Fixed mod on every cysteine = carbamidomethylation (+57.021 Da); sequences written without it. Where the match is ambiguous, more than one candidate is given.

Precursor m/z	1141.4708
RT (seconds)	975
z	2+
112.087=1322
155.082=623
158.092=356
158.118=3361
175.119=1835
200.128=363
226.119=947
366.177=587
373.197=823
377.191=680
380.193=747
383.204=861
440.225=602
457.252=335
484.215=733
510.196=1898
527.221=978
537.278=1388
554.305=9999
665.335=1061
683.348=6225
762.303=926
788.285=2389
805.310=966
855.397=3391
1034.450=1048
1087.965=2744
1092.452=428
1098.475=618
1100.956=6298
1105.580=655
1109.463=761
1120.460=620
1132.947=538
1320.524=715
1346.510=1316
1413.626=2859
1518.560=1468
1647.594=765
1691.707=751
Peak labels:
175.119,y1
457.252,y4
554.305,y5
683.348,y6
855.397,y8
1098.475,y10
1413.626,y13
1691.707,y15
158.092,y1-NH3
383.204,y3-NH3
440.225,y4-NH3
537.278,y5-NH3
665.335,y6-H2O
527.221,b4-CH4SO
805.310,b6-CH4SO
1120.460,b9-CH4SO
1109.463,parent-CH4SO++
1132.947,parent-NH3++
155.082,int PG
226.119,int PQ
380.193,int PGPQ
112.087,Imm-R-NH3
Possible identities:
  [+43.0058]-M[+15.9949]REDYDSVEQDGDEPGPQR - 0.90
Error: +3.6 ppm | Explained intensity: 58% | Bonds covered: 8 of 18 | Stretches of unproven order: M1-D4, Y5-D6, S7-E9, Q10-D11, G12-D13, G16-Q18

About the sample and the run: Sample origin: Homo sapiens. Sample conditions: strain: U1810; material: lung cancer cell line cells; time: 32 h after transfection; method: TMT-10plex, HiRIEF, Q Exactive. The peptides come from proteins digested with trypsin. Fragmentation: HCD.